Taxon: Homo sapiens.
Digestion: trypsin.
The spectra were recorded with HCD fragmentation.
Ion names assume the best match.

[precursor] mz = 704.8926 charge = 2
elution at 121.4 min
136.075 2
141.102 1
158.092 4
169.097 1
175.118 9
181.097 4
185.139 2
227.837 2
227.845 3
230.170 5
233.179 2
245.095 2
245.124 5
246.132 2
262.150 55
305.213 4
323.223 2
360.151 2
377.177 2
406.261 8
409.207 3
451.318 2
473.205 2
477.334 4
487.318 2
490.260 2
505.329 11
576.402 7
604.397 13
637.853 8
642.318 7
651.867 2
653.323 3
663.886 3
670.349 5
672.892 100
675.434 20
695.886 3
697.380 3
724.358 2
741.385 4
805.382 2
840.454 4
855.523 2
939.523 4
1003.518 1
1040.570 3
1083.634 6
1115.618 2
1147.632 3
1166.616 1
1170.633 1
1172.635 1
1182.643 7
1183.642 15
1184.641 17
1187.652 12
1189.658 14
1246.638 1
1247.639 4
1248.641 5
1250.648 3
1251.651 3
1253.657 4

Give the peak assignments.
672.892: prec-CH4SO++; 262.150: y2+; 675.434: b4+; 604.397: b3+; 505.329: b2+; 175.118: y1+; 406.261: b1+; 576.402: a3+; 1083.634: b8-CH4SO+; 670.349: y6-CH4SO+; 245.124: y2-NH3+; 158.092: y1-NH3+; 939.523: y9-CH4SO+; 305.213: intact tag; 840.454: y8-CH4SO+; 477.334: a2+; 741.385: y7-CH4SO+; 695.886: prec-H2O++; 1147.632: b8+; 805.382: y7+; 490.260: y4+; 487.318: b2-H2O+; 855.523: b6-CH4SO+; 360.151: y3-NH3+; 473.205: int PM[Oxidation]LD; 377.177: y3+; 1003.518: y9+

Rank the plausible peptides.
- [TMTpro]-TVVAPM[Oxidation]LDSR	99%

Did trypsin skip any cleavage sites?
Count: 0.